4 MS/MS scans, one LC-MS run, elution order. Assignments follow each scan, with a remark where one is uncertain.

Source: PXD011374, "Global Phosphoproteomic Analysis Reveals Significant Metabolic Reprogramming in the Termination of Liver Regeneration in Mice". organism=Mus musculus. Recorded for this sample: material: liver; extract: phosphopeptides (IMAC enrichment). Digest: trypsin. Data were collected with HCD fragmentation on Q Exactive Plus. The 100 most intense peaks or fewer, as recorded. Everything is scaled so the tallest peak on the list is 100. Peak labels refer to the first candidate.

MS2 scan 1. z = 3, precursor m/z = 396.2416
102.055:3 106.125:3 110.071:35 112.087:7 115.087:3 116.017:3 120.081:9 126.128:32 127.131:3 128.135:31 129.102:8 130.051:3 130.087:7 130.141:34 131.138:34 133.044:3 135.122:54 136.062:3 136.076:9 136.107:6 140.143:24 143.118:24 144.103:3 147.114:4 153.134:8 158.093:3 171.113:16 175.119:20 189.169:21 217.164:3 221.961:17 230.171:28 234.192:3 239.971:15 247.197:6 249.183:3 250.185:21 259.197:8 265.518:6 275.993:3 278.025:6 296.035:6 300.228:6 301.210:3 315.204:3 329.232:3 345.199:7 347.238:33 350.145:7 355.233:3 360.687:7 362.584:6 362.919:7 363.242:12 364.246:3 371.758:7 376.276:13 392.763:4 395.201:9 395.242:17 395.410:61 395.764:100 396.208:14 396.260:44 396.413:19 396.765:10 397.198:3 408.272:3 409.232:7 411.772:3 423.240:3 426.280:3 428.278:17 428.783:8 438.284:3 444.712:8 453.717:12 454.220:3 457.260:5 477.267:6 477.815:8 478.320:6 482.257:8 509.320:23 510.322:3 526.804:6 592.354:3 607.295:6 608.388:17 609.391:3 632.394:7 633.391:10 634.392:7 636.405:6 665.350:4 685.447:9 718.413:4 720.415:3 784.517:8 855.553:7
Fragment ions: -
ID: no reliable match

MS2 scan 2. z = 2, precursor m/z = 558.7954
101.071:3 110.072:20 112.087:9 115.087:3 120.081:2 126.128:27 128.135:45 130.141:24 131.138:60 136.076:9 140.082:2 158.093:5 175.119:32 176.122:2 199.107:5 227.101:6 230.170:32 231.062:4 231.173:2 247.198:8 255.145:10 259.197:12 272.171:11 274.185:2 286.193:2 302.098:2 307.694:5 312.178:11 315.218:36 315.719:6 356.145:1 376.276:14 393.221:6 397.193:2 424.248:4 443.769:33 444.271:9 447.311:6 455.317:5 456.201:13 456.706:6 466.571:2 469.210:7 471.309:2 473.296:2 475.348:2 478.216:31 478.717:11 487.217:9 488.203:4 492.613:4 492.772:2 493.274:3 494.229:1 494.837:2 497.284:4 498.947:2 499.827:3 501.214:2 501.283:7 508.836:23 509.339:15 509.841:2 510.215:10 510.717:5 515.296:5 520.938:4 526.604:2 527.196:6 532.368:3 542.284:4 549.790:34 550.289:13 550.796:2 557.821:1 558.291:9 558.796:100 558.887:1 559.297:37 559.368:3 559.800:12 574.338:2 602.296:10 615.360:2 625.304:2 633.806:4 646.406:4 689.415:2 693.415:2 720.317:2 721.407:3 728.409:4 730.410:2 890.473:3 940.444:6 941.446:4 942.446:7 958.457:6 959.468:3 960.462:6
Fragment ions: -
ID: not identified

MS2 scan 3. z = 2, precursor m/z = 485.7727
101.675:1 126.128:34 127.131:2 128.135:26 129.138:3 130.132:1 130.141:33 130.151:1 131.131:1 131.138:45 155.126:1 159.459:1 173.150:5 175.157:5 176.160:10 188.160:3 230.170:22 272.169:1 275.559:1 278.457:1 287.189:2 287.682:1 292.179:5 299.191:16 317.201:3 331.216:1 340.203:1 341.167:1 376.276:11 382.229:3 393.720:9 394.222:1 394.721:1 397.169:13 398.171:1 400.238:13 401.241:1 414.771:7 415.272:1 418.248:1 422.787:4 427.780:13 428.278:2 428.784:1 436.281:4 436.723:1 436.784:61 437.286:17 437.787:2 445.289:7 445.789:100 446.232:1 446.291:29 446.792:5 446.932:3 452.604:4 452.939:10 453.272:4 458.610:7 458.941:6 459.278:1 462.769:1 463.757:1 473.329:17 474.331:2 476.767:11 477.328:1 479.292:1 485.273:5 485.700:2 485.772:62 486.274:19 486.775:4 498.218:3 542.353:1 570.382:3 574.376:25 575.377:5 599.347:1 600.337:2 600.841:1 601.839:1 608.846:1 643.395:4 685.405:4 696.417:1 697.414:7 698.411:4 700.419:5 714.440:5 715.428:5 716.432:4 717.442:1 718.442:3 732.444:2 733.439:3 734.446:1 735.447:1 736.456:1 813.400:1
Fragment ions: -
ID: none found

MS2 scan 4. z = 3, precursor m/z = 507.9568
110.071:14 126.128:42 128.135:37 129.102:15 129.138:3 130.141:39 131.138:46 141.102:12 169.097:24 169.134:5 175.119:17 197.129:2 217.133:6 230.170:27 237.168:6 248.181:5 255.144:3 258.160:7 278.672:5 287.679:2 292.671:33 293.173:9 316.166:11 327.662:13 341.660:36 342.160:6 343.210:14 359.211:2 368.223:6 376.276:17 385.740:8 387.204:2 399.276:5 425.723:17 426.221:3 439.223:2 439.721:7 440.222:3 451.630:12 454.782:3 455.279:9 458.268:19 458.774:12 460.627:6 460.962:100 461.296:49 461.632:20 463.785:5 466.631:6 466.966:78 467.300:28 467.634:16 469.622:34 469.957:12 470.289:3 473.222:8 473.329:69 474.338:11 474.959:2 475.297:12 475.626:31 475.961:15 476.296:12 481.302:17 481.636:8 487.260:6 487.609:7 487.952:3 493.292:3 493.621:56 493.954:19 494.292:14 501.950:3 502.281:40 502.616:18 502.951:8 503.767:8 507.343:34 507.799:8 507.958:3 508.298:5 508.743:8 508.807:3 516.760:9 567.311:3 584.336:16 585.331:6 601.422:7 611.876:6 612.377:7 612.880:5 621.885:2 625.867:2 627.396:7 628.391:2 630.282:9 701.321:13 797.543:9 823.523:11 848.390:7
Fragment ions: -
ID: no confident match